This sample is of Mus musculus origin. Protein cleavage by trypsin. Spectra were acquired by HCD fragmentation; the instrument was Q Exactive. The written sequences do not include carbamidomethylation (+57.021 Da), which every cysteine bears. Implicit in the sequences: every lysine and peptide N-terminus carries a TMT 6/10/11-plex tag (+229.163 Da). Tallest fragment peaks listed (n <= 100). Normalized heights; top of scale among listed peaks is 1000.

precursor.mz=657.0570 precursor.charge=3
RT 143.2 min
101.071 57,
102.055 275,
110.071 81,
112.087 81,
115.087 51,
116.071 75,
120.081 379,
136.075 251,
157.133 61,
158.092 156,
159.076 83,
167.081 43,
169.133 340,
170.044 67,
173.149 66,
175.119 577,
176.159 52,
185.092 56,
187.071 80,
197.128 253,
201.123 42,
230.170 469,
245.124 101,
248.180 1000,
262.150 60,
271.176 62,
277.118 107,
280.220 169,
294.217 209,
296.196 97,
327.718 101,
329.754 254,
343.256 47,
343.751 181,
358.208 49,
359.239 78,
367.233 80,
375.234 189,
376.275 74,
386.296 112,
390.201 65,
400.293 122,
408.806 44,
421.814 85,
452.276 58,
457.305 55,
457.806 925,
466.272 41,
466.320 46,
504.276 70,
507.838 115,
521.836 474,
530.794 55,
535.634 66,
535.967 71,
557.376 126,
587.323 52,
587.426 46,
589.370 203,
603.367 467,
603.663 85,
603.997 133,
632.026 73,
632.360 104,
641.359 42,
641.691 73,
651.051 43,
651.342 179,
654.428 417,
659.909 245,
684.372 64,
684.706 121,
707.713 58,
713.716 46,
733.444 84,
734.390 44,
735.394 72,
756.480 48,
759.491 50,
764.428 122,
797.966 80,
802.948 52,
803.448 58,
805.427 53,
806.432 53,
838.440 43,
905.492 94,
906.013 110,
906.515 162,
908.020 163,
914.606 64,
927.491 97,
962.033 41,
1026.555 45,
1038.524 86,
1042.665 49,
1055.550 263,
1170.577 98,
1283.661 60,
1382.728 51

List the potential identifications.
1) KVLDQYIFELSR [99%]

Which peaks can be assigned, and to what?
b4++	457.806
y1	175.119
b5++	521.836
tag ion	230.170
b6++	603.367
immonium F	120.081
immonium E	102.055
y8	1055.550
immonium Y	136.075
b7++	659.909
b1++	294.217
y3	375.234
b2++	343.751
y5	651.342
y1-NH3	158.092
b3++	400.293
y6	764.428
int FE	277.118
y2-NH3	245.124
y9	1170.577
y7	927.491
y8-NH3	1038.524
b8++	733.444
immonium R-NH3	112.087
b9++	797.966
y4	504.276
int IFE	390.201
b4	914.606
y2	262.150
y10	1283.661
immonium Q	101.071
y11	1382.728
y3-NH3	358.208
b5	1042.665
b1	587.426
precursor-H2O+++	651.051
int LS	201.123